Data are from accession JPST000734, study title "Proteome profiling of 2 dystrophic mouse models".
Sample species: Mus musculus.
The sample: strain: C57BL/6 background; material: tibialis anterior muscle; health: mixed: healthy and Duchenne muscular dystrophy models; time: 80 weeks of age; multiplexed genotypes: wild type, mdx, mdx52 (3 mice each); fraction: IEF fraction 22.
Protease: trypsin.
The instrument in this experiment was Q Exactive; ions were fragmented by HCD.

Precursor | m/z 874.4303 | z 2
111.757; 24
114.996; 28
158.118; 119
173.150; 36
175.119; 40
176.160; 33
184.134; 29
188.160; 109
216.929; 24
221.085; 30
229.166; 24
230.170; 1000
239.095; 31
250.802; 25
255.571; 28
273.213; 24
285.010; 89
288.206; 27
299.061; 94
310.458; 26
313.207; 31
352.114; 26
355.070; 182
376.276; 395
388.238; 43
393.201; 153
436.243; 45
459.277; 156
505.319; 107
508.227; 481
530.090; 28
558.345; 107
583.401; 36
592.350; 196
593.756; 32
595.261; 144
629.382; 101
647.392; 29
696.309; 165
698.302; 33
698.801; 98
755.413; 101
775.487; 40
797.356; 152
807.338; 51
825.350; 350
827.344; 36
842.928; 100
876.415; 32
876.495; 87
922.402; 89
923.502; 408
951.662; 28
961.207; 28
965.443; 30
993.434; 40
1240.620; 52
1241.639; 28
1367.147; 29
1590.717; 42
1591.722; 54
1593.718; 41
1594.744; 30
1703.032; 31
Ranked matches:
1. [TMT6plex]-M[Dioxidation]DSTEPAYSEK[TMT6plex] 90%
Molecular formula: C68[13C]8H120N14[15N]2O28S | Calculated monoisotopic mass: 1746.8388 Da | Precursor error: +4.2 ppm | Matched intensity: 62% | Backbone bonds with an ion: 10 of 10 | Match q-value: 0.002 | Protein match: Elongation factor 1-alpha 2 (Eef1a2, P62631) | Position in protein: 155-165 | Species: Mus musculus
Fragment assignments: 230.170: tag ion | 508.227: b2 | 923.502: y6 | 376.276: y1 | 825.350: b5 | 592.350: y3 | 696.309: b4 | 393.201: b1 | 797.356: a5 | 595.261: b3 | 505.319: y2 | 755.413: y4 | 922.402: b6 | 1240.620: y9 | 807.338: b5-18 | 993.434: b7 | 965.443: a7